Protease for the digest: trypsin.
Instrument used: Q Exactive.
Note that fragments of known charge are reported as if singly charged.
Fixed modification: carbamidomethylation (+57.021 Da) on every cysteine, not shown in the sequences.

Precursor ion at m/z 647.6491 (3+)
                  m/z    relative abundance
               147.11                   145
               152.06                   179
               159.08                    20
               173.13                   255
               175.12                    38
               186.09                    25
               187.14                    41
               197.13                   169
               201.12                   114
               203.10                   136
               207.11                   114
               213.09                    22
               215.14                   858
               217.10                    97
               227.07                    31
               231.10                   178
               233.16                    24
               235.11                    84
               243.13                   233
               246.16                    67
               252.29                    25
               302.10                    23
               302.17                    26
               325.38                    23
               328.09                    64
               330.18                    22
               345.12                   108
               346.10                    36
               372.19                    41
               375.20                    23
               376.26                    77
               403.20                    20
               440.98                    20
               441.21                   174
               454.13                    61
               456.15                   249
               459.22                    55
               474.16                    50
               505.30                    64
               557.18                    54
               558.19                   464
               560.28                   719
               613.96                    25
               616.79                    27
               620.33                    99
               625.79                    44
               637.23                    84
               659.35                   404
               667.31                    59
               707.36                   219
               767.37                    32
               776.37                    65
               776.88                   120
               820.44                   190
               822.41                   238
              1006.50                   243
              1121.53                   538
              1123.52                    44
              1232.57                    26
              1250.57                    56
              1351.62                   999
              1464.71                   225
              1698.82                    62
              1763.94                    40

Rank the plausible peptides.
ELFSITEDGELSDETKK, 99%

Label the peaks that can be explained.
147.11	y1
173.13	SI-CO internal
201.12	SI internal
203.10	TE-CO internal
207.11	FS-CO internal
213.09	TE-H2O internal
215.14	a2
217.10	FS-H2O internal
231.10	TE internal
235.11	FS internal
243.13	b2
302.10	EDG internal
302.17	SIT internal
372.19	b3-H2O
376.26	y3
459.22	b4-H2O
505.30	y4
616.79	y11-H2O++
620.33	y5
625.79	y11++
667.31	y12-H2O++
707.36	y6
767.37	y14-H2O++
776.37	y14++
776.88	y14++ isotope
820.44	y7
1006.50	y9
1121.53	y10
1232.57	y11-H2O
1250.57	y11
1351.62	y12
1464.71	y13
1698.82	y15